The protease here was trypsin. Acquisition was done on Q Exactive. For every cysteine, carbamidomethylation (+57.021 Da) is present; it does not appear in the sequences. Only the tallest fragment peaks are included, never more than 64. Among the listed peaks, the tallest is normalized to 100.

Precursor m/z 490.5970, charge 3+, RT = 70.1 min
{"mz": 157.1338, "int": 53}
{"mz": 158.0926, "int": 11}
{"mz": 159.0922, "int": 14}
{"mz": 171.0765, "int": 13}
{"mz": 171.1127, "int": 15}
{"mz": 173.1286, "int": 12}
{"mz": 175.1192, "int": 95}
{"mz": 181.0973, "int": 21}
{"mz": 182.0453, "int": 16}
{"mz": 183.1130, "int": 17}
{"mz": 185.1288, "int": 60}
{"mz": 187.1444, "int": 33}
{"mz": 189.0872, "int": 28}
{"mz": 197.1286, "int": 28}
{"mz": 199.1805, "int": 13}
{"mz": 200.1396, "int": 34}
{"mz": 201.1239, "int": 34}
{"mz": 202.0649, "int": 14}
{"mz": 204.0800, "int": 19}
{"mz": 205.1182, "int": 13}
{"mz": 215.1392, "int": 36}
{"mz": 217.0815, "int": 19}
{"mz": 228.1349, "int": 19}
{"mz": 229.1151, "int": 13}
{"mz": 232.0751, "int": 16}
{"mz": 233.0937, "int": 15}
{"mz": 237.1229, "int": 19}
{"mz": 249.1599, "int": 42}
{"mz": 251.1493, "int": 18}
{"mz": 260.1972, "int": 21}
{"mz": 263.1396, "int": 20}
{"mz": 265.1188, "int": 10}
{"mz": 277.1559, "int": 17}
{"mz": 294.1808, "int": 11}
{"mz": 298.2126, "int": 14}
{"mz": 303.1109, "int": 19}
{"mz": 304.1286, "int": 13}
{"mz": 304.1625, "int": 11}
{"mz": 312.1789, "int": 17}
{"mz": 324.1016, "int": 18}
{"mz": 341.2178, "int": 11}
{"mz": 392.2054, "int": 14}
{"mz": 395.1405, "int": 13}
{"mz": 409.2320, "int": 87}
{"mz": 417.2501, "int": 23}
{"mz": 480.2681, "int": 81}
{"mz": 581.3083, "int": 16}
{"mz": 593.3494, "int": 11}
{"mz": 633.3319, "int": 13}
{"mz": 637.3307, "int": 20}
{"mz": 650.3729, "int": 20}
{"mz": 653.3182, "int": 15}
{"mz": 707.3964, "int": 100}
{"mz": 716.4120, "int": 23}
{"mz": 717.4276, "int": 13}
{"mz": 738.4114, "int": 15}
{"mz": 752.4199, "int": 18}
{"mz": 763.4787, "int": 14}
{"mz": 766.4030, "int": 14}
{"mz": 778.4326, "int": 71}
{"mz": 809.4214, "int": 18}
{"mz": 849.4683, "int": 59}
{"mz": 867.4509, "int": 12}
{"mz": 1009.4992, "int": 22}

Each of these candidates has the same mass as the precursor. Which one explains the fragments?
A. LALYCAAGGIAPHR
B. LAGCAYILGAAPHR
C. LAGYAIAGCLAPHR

Answer A: LALYCAAGGIAPHR. The matched b and y ions number 13 for A, 6 for B and 7 for C.

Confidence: 0.99
Assignments:
a2	157.1338
y1-NH3	158.0926
int GI	171.1127
y1	175.1192
b2	185.1288
int CA-CO	204.0800
y3²⁺	205.1182
int GGI	228.1349
int CA	232.0751
int LY-CO	249.1599
int LY	277.1559
b3	298.2126
int CAA	303.1109
y2	312.1789
int YC	324.1016
y3-NH3	392.2054
int YCA	395.1405
y3	409.2320
y4	480.2681
y5	593.3494
y6	650.3729
y7	707.3964
y8	778.4326
y9	849.4683
y10	1009.4992